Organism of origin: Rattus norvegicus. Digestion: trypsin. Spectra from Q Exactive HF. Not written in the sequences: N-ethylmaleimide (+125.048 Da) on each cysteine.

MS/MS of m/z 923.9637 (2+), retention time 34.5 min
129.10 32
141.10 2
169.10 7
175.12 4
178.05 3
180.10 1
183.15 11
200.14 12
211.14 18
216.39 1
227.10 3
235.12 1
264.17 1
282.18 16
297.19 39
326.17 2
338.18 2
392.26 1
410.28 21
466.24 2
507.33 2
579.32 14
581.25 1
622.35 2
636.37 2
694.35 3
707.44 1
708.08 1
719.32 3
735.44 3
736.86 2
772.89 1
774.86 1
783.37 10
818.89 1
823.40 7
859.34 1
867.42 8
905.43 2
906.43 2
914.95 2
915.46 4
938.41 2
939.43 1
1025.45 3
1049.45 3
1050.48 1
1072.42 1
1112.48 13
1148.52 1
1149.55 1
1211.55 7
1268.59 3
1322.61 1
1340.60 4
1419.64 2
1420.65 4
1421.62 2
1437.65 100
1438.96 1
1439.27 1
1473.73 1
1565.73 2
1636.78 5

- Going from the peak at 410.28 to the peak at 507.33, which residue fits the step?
  Subtraction gives 97.05, which matches the residue mass of proline (P) (97.05).

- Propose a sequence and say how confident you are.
  LPAKPEVSSDEDIQYR
Posterior probability: 0.99

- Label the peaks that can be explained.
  {"175.12": "y(1) +R", "338.18": "y(2) +Y", "466.24": "y(3) +Q", "579.32": "y(4) +I", "694.35": "y(5) +D", "823.40": "y(6) +E", "938.41": "y(7) +D", "1025.45": "y(8) +S", "1112.48": "y(9) +S", "1211.55": "y(10) +V", "1340.60": "y(11) +E", "1437.65": "y(12) +P", "719.32": "y(12) 2+", "1565.73": "y(13) +K", "783.37": "y(13) 2+", "1636.78": "y(14) +A", "818.89": "y(14) 2+", "867.42": "y(15) 2+ +P", "211.14": "b(2) +LP", "282.18": "b(3) +A", "410.28": "b(4) +K", "507.33": "b(5) +P", "636.37": "b(6) +E", "735.44": "b(7) +V", "1268.59": "b(12)", "1419.64": "y(12)-H2O", "774.86": "y(13)-NH3 2+", "264.17": "b(3)-H2O", "392.26": "b(4)-H2O", "183.15": "a(2)", "707.44": "a(7)", "914.95": "parent-H2O 2+", "915.46": "parent-NH3 2+", "141.10": "int. PA-CO", "169.10": "int. PA", "200.14": "int. AK", "227.10": "int. PE", "297.19": "int. PAK", "326.17": "int. PEV"}

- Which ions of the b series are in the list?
  b2, b3, b4, b5, b6, b7 and b12.

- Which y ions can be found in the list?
  y1, y2, y3, y4, y5, y6, y7, y8, y9, y10, y11, y12, y13, y14 and y15.